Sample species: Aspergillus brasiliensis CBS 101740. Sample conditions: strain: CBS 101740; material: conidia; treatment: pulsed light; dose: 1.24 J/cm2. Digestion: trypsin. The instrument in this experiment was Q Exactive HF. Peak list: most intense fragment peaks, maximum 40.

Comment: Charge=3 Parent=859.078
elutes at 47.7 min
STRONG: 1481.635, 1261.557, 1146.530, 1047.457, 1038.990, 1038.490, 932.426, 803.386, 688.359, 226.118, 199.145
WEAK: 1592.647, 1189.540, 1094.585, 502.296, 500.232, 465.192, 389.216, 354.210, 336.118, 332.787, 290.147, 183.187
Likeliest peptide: VVEGDPQKLQGYDVDEDGEIVDR, confident
Modified residues: none
Matched intensity: 92%
Backbone bonds with an ion: 12 of 22
Source protein: DUF6987 domain-containing protein (ASPBRDRAFT_130294, A0A1L9UDQ2)
Protein positions: 558-580
Residues whose order the peaks leave open: E3-D5, P6-Q10, G11-Y12, G18-E19, D22-R23
Peak identities:
ion	m/z
y(2)	290.147
y(3)	389.216
y(4)	502.296
y(6)	688.359
y(7)	803.386
y(8)	932.426
y(9)	1047.457
y(10)	1146.530
y(11)	1261.557
y(13)	1481.635
y(18)++	1038.490
b(2)	199.145
b(5)	500.232
b(10)	1094.585
y(14)-NH3	1592.647
internal-PQ	226.118
internal-GYD	336.118
internal-PQK	354.210
y(18)++ 13C	1038.990